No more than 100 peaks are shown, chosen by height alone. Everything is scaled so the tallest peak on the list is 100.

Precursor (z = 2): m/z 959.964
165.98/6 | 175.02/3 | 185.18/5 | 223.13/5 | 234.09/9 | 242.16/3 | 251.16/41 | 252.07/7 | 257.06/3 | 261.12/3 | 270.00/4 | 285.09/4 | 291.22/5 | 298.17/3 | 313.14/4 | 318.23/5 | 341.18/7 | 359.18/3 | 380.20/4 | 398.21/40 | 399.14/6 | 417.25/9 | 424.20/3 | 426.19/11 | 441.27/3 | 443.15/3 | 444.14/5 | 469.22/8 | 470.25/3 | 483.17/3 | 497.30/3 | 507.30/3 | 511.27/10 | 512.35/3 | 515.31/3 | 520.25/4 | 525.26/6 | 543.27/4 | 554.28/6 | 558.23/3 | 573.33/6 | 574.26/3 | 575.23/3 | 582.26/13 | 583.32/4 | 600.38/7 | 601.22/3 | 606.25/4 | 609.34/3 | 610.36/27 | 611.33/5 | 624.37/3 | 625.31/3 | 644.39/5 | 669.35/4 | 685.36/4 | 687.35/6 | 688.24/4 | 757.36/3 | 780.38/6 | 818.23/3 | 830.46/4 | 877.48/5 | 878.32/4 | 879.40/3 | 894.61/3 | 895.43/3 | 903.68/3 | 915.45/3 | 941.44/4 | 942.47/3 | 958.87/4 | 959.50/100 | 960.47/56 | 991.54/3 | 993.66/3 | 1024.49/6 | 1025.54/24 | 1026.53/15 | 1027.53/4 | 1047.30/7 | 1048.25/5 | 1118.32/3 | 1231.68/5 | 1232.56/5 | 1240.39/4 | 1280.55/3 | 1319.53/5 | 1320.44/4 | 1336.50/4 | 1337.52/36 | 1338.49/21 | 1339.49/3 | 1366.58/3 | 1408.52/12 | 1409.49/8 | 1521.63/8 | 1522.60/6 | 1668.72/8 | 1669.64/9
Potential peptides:
1) LHFLAPSEEDEMNDK[+8.0142]K[+8.0142] (very high)
Mods: a heavy SILAC label on K15 and a heavy SILAC label on K16; Chemical formula: C70[13C]12H127N17[15N]4O29S; Calculated mass: 1917.9113 Da; Bonds covered: 9 of 15; Observed mass: 1917.913 Da
Peak assignments:
ion	m/z
y2	291.22
y4	520.25
y6	780.38
y10	1240.39
y11	1337.52
y11^2+	669.35
y12	1408.52
y13	1521.63
y14	1668.72
b2	251.16
b3	398.21
b4	511.27
b5	582.26
b13^2+	757.36
y11-H2O	1319.53
b3-H2O	380.20
a2	223.13
a4	483.17
a5	554.28
b3 M+1	399.14
b4 M+1	512.35
b5 M+1	583.32
y11 M+1	1338.49
y12 M+1	1409.49
y13 M+1	1522.60
y14 M+1	1669.64

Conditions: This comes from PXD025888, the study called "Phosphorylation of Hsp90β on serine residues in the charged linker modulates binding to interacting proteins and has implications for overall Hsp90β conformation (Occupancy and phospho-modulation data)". Sample organism: Homo sapiens. The mass spectrometer was Orbitrap Fusion. MS2 resolution: low (0.5 m/z tolerance).